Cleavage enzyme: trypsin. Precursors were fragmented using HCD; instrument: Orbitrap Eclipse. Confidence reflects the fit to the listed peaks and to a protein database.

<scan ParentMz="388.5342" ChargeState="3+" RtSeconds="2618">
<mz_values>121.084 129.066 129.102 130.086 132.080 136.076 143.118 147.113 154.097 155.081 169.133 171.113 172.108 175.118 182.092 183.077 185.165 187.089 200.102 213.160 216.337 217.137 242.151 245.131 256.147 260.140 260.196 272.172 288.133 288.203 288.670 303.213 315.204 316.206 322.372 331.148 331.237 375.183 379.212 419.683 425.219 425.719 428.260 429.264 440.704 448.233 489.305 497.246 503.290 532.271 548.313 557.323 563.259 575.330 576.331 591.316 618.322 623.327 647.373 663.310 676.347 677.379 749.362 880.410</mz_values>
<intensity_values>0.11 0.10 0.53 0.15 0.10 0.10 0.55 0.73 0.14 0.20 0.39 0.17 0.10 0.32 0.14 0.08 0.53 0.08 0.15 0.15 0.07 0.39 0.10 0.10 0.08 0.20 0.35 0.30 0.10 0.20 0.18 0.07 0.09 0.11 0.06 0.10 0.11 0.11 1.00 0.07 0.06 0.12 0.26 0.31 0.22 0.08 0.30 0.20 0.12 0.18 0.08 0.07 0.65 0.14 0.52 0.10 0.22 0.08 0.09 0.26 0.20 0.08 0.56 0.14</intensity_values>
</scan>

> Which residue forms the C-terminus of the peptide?
R, that is, arginine.

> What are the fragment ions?
175.12 y1
303.21 y2
503.29 y4
618.32 y5
749.36 y6
375.18 y6 2+
880.41 y7
440.70 y7 2+
497.25 y8 2+
171.11 b2
143.12 a2

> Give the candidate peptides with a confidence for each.
AVLMMDAEKR
ID confidence: near certain, 99%
Alternative assignments: none

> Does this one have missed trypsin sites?
1, namely after K9.